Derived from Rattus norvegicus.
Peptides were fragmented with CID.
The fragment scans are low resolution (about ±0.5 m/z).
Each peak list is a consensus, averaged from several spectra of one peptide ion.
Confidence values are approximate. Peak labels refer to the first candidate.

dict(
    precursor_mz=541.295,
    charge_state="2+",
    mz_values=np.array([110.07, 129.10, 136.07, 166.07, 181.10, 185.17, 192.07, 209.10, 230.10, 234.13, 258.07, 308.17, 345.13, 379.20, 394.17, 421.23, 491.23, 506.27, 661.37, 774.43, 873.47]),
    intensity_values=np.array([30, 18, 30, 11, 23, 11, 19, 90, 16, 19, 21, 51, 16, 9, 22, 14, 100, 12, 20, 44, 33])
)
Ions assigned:
- y2 +SK, 234.13
- y3 +C[Carbamidomethyl], 394.17
- y4 +P, 491.23
- y6 +GI, 661.37
- y7 +I, 774.43
- y8 +V, 873.47
- y9^2 +H, 506.27
- b2 +AH, 209.10
- b3 +V, 308.17
- b4 +I, 421.23
- y1-18, 129.10
- b2-17, 192.07
- a2, 181.10
- H immonium, 110.07
Putative peptide: AHVIGIPC[Carbamidomethyl]SK (firm)
Mods: carbamidomethylation on C8
Molecular formula: C47H80N14O13S
Intensity explained: 81%
Backbone bonds with an ion: 7 of 9
Residues whose order the peaks leave open: G5-I6, S9-K10